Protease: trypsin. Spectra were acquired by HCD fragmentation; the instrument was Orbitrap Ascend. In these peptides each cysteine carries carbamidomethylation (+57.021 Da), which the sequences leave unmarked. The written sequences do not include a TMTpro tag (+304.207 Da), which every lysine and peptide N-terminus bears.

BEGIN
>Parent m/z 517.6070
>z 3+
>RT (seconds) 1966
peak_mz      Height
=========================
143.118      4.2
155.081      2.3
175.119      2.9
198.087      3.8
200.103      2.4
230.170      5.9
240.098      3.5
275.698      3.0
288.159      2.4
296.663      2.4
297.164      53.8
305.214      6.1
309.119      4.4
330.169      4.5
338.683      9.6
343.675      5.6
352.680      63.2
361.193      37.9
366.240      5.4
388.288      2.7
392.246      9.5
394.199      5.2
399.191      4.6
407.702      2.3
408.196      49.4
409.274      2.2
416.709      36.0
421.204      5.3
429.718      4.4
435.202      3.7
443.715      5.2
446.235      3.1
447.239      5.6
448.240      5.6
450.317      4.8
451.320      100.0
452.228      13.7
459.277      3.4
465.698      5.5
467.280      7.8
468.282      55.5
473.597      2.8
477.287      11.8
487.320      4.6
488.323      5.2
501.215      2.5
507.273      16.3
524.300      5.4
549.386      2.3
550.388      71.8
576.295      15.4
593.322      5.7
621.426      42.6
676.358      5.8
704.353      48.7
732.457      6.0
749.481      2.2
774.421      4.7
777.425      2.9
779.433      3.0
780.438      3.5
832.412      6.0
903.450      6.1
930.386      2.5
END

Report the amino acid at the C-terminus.
Residue: lysine (K).

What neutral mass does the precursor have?
The m/z less the proton mass (1.00728), all multiplied by 3, is 1549.799 Da.

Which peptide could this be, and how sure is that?
SDS[+79.9663]QQAVK
Estimated confidence: 99%

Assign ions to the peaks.
275.698: y2(2+), 305.214: tag ion, 392.246: b1, 451.320: y1, 507.273: b2, 550.388: y2, 576.295: b3-H3PO4, 621.426: y3, 704.353: b4-H3PO4, 732.457: y4-NH3, 749.481: y4, 832.412: b5-H3PO4, 903.450: b6-H3PO4, 930.386: b5

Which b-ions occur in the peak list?
b1, b2 and b5.